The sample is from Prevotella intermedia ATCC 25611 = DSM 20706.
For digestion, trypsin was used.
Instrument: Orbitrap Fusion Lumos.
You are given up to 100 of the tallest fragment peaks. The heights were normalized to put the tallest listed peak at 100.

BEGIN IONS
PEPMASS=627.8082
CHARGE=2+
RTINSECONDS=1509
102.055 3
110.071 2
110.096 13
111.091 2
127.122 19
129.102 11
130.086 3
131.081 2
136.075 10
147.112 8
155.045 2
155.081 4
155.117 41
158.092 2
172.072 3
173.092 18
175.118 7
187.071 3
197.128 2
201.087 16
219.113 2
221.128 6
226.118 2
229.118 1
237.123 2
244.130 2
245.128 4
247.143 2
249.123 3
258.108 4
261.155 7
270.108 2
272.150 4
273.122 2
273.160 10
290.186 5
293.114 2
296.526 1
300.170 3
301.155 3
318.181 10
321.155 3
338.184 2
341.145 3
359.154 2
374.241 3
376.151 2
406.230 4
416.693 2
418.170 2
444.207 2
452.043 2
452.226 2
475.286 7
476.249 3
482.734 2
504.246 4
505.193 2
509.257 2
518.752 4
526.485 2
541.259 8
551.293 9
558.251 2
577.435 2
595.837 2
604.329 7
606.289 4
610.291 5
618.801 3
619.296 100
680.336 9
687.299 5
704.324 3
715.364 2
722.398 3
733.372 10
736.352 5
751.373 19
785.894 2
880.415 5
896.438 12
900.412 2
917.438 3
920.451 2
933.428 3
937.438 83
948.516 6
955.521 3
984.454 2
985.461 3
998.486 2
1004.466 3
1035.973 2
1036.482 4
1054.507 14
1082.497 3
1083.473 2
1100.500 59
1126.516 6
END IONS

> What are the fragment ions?
imm E 102.055
a1 127.122
imm Y 136.075
b1 155.117
y1-NH3 158.092
int EA-CO 173.092
y1 175.118
int GE 187.071
int EA 201.087
int EV 229.118
int GEA 258.108
a2 290.186
b2-H2O 300.170
b2-NH3 301.155
b2 318.181
y2-NH3 321.155
y2 338.184
y3 452.226
a4 476.249
b4 504.246
y4 551.293
b5-NH3 558.251
p-H2O^2+ 618.801
p-NH3^2+ 619.296
y5 680.336
b6-NH3 687.299
b6 704.324
y6 751.373
y7 880.415
b8-NH3 900.412
b8 917.438
y8 937.438
y9-H2O 1082.497
y9-NH3 1083.473
y9 1100.500

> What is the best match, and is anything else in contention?
[+26.0157]-KYGEAEVNYR, probability 90%

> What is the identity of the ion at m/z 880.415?
m/z 880.415 is labelled y7, which refers to the last 7 residues (EAEVNYR), charge 1+.

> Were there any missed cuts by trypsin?
It contains 1, located after K1.

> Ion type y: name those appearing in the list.
y1, y2, y3, y4, y5, y6, y7, y8 and y9.